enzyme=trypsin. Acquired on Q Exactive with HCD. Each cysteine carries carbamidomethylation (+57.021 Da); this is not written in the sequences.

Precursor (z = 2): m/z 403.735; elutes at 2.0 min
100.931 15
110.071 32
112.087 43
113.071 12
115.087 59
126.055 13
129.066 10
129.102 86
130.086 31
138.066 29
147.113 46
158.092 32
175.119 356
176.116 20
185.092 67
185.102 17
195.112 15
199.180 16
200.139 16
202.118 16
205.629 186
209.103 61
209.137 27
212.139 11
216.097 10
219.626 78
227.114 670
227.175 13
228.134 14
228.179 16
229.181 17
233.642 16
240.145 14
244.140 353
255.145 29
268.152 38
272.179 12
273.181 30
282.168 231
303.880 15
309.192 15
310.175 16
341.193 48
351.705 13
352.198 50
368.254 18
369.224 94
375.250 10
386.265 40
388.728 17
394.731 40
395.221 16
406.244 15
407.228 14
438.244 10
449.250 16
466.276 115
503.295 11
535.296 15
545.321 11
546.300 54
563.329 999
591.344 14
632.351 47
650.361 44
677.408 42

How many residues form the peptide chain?
Residue count: 7.

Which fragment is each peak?
175.119 = y1; 369.224 = y3; 466.276 = y4; 233.642 = y4++; 185.092 = b2; 341.193 = b3; 438.244 = b4; 219.626 = b4++; 535.296 = b5; 268.152 = b5++; 632.351 = b6; 158.092 = y1-NH3; 255.145 = y2-NH3; 352.198 = y3-NH3; 449.250 = y4-NH3; 351.705 = y6-NH3++; 394.731 = prec-H2O++; 395.221 = prec-NH3++; 545.321 = int PRPPP; 112.087 = R-NH3 immonium

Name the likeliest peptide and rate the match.
SPRPPPR (strong)

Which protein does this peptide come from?
Potassium channel subfamily K member 12 (KCNK12, Q9HB15), residues 5 to 11 (other genes whose proteins hold it: 1).